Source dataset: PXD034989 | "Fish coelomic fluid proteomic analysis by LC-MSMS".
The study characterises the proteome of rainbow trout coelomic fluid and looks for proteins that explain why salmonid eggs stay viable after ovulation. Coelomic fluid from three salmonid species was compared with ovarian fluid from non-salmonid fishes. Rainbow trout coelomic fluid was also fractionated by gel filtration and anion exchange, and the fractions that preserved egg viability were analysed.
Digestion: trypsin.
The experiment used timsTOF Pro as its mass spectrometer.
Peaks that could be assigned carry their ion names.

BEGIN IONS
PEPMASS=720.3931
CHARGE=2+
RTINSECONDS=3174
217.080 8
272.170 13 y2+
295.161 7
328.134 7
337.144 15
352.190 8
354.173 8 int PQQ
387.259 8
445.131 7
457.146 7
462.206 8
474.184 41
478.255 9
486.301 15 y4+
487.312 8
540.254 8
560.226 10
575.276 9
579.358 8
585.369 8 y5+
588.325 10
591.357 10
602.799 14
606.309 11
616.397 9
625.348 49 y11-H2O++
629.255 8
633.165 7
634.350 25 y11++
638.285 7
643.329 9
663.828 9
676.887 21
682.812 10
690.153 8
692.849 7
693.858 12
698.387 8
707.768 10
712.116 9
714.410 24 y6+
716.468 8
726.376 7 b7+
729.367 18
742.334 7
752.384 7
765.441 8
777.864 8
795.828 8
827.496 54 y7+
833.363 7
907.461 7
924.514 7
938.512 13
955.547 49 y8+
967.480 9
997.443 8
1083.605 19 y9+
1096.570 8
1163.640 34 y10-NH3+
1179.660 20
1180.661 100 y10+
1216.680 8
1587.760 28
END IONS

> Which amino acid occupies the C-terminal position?
Arginine, symbol R.

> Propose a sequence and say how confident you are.
ATSPQQIEVTLPR [99%]

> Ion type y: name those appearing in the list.
y2, y4, y5, y6, y7, y8, y9, y10 and y11.

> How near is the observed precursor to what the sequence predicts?
The computed m/z is 720.3963; the error is therefore -4.4 ppm.